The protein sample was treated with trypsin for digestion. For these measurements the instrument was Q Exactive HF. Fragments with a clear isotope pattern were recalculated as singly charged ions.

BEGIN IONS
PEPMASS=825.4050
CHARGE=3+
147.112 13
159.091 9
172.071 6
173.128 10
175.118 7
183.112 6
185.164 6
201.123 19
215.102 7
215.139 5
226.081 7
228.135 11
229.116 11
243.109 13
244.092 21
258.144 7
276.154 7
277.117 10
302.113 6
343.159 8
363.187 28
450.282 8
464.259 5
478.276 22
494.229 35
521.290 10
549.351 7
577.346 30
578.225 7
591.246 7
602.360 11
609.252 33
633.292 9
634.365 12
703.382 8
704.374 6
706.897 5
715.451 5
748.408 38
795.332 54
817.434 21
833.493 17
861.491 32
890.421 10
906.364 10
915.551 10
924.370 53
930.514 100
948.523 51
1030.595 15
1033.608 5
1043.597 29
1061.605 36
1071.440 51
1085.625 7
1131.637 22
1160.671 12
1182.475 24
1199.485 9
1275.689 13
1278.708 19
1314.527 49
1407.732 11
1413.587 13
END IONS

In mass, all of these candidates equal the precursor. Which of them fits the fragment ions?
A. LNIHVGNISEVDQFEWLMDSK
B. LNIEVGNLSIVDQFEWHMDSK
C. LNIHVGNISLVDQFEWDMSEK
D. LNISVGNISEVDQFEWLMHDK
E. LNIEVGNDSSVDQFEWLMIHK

C, sequence LNIHVGNISLVDQFEWDMSEK.

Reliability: confident, 99%
Interpreted peaks:
m/z 147.112: y1
m/z 159.091: immonium W
m/z 172.071: internal-GN
m/z 173.128: internal-IS-CO
m/z 183.112: internal-IS-H2O
m/z 201.123: internal-IS
m/z 215.102: internal-VD
m/z 228.135: b2
m/z 244.092: internal-DQ
m/z 258.144: y2-H2O
m/z 276.154: y2
m/z 277.117: internal-FE
m/z 302.113: internal-WD
m/z 343.159: internal-VDQ
m/z 363.187: y3
m/z 450.282: a4
m/z 464.259: internal-NIHV
m/z 478.276: b4
m/z 494.229: y4
m/z 549.351: a5
m/z 577.346: b5
m/z 578.225: internal-FEWD
m/z 591.246: y5-H2O
m/z 609.252: y5
m/z 634.365: b6
m/z 748.408: b7
m/z 795.332: y6
m/z 833.493: a8
m/z 861.491: b8
m/z 906.364: y7-H2O
m/z 924.370: y7
m/z 930.514: b9-H2O
m/z 948.523: b9
m/z 1033.608: a10
m/z 1043.597: b10-H2O
m/z 1061.605: b10
m/z 1071.440: y8
m/z 1160.671: b11
m/z 1182.475: y9-NH3
m/z 1199.485: y9
m/z 1275.689: b12
m/z 1314.527: y10
m/z 1413.587: y11